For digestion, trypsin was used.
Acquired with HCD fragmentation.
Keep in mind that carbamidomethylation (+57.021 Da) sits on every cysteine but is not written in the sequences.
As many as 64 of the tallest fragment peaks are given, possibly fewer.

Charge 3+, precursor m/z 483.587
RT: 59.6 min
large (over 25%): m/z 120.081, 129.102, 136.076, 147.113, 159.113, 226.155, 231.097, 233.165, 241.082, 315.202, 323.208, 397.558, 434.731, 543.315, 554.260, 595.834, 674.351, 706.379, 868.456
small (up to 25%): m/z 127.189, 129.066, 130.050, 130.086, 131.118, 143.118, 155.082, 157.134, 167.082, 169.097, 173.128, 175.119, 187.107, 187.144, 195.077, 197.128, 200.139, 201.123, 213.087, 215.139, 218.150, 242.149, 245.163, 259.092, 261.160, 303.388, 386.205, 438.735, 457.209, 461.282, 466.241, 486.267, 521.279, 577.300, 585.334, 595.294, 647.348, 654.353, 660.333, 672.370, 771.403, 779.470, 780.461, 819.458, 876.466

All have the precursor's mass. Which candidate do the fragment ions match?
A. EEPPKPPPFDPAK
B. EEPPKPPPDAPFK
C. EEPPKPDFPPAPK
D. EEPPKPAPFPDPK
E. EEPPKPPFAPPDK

Answer: A

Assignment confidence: 99%
Fragment assignments:
* 147.113 = y1
* 218.150 = y2
* 315.202 = y3
* 577.300 = y5
* 674.351 = y6
* 771.403 = y7
* 386.205 = y7++
* 868.456 = y8
* 434.731 = y8++
* 595.834 = y11++
* 397.558 = y11+++
* 259.092 = b2
* 129.102 = y1-H2O
* 130.086 = y1-NH3
* 200.139 = y2-H2O
* 201.123 = y2-NH3
* 241.082 = b2-H2O
* 660.333 = b6-H2O
* 231.097 = a2
* 323.208 = internal PPK
* 457.209 = internal PPFD
* 554.260 = internal PPPFD
* 120.081 = imm. F